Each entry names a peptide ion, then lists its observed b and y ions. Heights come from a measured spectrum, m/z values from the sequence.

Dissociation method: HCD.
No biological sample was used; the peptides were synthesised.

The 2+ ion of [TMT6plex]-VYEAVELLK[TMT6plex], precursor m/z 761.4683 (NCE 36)
329.239;100%[b1] 376.276;96%[y1] 489.360;56%[y2] 492.302;43%[b2] 602.444;50%[y3] 621.345;75%[b3] 692.382;70%[b4] 731.486;63%[y4] 791.450;59%[b5] 830.555;40%[y5]
901.592;51%[y6] 920.493;94%[b6] 1030.635;34%[y7] 1033.577;68%[b7] 1146.661;32%[b8] 1193.698;86%[y8]

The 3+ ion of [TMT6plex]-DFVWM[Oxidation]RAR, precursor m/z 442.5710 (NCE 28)
175.119;42%[y1] 201.632;8%[y3^2] 246.156;17%[y2] 345.197;75%[b1] 491.258;67%[y7^2] 492.266;100%[b2] 540.779;17%[b6^2] 576.297;17%[b7^2] 591.334;83%[b3]

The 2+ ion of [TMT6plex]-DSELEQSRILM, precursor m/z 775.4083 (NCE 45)
150.058;9%[y1] 263.142;10%[y2] 345.197;62%[b1] 432.229;25%[b2] 532.328;5%[y4] 561.272;100%[b3] 587.799;18%[b8^2] 619.360;6%[y5] 644.341;3%[b9^2] 674.356;54%[b4]
700.883;2%[b10^2] 747.418;11%[y6] 803.398;49%[b5] 876.461;3%[y7] 931.457;13%[b6] 989.545;7%[y8] 1018.489;8%[b7] 1118.587;2%[y9] 1205.620;12%[y10]

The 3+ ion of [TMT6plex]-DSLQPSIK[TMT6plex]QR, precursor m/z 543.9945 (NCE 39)
175.119;71%[y1] 303.178;6%[y2] 330.721;4%[y3^2] 345.197;47%[b1] 432.229;100%[b2] 479.306;19%[y6^2] 543.335;10%[y7^2] 545.313;71%[b3] 599.877;3%[y8^2] 643.393;24%[y9^2]
660.435;5%[y3] 664.403;5%[b8^2] 673.372;68%[b4] 728.432;15%[b9^2] 773.519;4%[y4] 857.457;11%[b6] 860.552;8%[y5] 957.604;57%[y6] 970.541;4%[b7] 1085.663;5%[y7]

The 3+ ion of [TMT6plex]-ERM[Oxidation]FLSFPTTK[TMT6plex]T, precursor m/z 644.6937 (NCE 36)
120.066;2%[y1] 258.161;16%[b2^2] 331.678;6%[b3^2] 359.213;14%[b1] 388.739;76%[y5^2] 405.212;7%[b4^2] 461.755;9%[b5^2] 462.274;11%[y6^2] 477.323;34%[y2] 505.271;28%[b6^2]
515.314;4%[b2] 578.371;57%[y3] 578.805;20%[b7^2] 627.331;2%[b8^2] 677.855;2%[b9^2] 679.419;52%[y4] 776.472;100%[y5] 787.434;2%[y11^2] 922.502;2%[b5] 923.540;8%[y6]
1009.534;5%[b6] 1010.572;8%[y7] 1123.656;1%[y8] 1156.602;4%[b7] 1270.724;2%[y9]

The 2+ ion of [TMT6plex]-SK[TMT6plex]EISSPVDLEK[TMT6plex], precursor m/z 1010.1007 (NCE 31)
317.202;4%[b1] 376.276;57%[y1] 505.318;19%[y2] 618.402;100%[y3] 643.890;2%[b8^2] 674.460;13%[b2] 701.403;14%[b9^2] 733.429;15%[y4] 757.945;4%[b10^2] 803.503;29%[b3]
822.466;10%[b11^2] 832.498;3%[y5] 852.003;10%[y11^2] 916.587;27%[b4] 929.551;36%[y6] 1003.619;21%[b5] 1016.583;13%[y7] 1090.651;27%[b6] 1103.615;25%[y8] 1216.699;14%[y9]
1286.772;11%[b8] 1345.741;8%[y10] 1401.799;66%[b9] 1514.883;8%[b10] 1643.926;16%[b11]

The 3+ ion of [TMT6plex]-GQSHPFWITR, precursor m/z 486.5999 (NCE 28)
175.119;7%[y1] 276.167;3%[y2] 287.192;1%[b1] 320.174;41%[b4^2] 361.703;1%[y5^2] 368.701;4%[b5^2] 389.251;11%[y3] 410.229;100%[y6^2] 415.250;8%[b2] 442.235;12%[b6^2]
478.759;2%[y7^2] 502.282;36%[b3] 522.275;1%[y8^2] 535.274;5%[b7^2] 575.330;44%[y4] 591.817;2%[b8^2] 639.341;52%[b4] 642.340;1%[b9^2] 722.398;20%[y5] 819.451;40%[y6]

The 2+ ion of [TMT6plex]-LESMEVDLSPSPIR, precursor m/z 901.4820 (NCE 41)
175.119;64%[y1] 288.203;4%[y2] 343.254;51%[b1] 385.256;20%[y3] 472.288;55%[y4] 559.329;38%[b3] 569.341;23%[y5] 622.321;2%[y11^2] 656.373;14%[y6] 690.369;26%[b4]
769.457;100%[y7] 819.412;50%[b5] 884.484;9%[y8] 918.480;11%[b6] 983.552;10%[y9] 1033.507;54%[b7] 1112.595;4%[y10] 1146.591;7%[b8] 1233.623;6%[b9] 1243.635;4%[y11]
1330.676;10%[b10] 1459.710;6%[y13] 1627.845;4%[b13]

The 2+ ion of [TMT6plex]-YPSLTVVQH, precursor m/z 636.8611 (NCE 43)
156.077;100%[y1] 284.135;2%[y2] 383.204;2%[y3] 393.234;83%[b1] 490.286;5%[b2] 577.318;51%[b3] 690.402;57%[b4] 791.450;92%[b5] 890.518;24%[b6] 989.587;6%[b7]

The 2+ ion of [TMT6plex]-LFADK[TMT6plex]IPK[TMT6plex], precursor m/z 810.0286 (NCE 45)
343.254;48%[b1] 376.276;22%[y1] 472.339;8%[y4^2] 473.328;100%[y2] 490.323;29%[b2] 517.326;6%[b5^2] 561.360;12%[b3] 573.868;1%[b6^2] 586.413;7%[y3] 676.387;67%[b4]
943.670;3%[y4] 1033.645;22%[b5] 1058.697;1%[y5] 1129.734;2%[y6] 1146.729;4%[b6]